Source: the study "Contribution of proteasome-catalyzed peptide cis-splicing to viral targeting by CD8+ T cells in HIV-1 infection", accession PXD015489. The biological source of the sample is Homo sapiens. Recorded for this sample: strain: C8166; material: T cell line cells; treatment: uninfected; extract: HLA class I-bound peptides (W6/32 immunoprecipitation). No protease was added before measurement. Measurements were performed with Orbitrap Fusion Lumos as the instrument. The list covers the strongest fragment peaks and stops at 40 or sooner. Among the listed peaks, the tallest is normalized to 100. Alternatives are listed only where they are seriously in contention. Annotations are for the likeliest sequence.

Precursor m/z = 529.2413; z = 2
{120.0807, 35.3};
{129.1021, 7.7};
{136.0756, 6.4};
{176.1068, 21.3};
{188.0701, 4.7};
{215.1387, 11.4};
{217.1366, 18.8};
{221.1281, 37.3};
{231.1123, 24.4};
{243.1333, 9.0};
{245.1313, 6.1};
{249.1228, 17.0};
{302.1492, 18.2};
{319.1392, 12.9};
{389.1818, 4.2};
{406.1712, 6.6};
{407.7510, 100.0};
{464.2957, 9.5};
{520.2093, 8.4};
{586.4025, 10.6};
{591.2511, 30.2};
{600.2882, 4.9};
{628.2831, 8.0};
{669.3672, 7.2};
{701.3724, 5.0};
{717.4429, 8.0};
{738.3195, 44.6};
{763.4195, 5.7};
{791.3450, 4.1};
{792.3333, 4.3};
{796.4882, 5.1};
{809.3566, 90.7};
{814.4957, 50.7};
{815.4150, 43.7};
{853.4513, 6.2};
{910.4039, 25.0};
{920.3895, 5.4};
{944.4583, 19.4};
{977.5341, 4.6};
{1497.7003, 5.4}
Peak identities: imm F = 120.0807; imm Y = 136.0756; a2 = 221.1281; b2-H2O = 231.1123; b2 = 249.1228; b3-H2O = 302.1492; y2 = 319.1392; y3 = 406.1712; y4 = 520.2093; y5 = 591.2511; y6 = 738.3195; y7-H2O = 791.3450; y7-NH3 = 792.3333; y7 = 809.3566; y8 = 910.4039
Peptide call: FTAFANSHY
Est. probability: 0.99
Lower-ranked matches: none close
Modifications: none
Chemical formula: C50H64N12O14
Calculated mass: 1056.4665 Da
Precursor error: +1.5 ppm
Matched intensity: 49%
Backbone bonds with an ion: 7 of 8
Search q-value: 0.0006
Protein match: Sortilin-related receptor (SORL1, Q92673)
Protein's organism: Homo sapiens
Measured neutral mass: 1056.468 Da